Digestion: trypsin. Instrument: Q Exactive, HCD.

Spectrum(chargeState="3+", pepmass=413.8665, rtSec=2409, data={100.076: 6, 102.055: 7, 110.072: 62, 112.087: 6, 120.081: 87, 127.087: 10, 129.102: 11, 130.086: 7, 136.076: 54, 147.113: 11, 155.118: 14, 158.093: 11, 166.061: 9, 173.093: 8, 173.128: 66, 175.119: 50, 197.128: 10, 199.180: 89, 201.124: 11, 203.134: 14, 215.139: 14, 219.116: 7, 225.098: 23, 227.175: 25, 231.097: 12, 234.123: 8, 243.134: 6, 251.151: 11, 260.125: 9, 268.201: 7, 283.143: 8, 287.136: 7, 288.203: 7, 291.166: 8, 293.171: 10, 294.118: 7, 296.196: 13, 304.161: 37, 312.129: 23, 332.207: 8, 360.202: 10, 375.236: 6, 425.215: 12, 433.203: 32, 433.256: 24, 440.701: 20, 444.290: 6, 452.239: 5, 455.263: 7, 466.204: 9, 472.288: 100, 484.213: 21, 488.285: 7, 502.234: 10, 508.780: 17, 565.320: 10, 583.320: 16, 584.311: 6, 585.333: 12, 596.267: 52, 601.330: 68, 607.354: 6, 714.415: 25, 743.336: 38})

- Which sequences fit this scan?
  M(+15.99)VIHFYEER
P(correct): 0.99
Next best: none close

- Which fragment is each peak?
    102.055 Imm-E
  110.072 Imm-H
  112.087 Imm-R-NH3
  120.081 Imm-F
  136.076 Imm-Y
  158.093 y1-NH3+
  175.119 y1+
  219.116 a2+
  287.136 y2-NH3+
  296.196 b3-CH4SO+
  304.161 y2+
  433.203 y3+
  433.256 b4-CH4SO+
  440.701 y6++
  596.267 y4+
  743.336 y5+

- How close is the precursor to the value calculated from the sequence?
  The calculated m/z equals 413.8657; accordingly, the error equals +1.8 ppm.

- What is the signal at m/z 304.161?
  Ion: y2+. m/z: 304.161. Corresponds to the last 2 residues (ER), charge 1+.

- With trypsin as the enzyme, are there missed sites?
  No missed cleavages.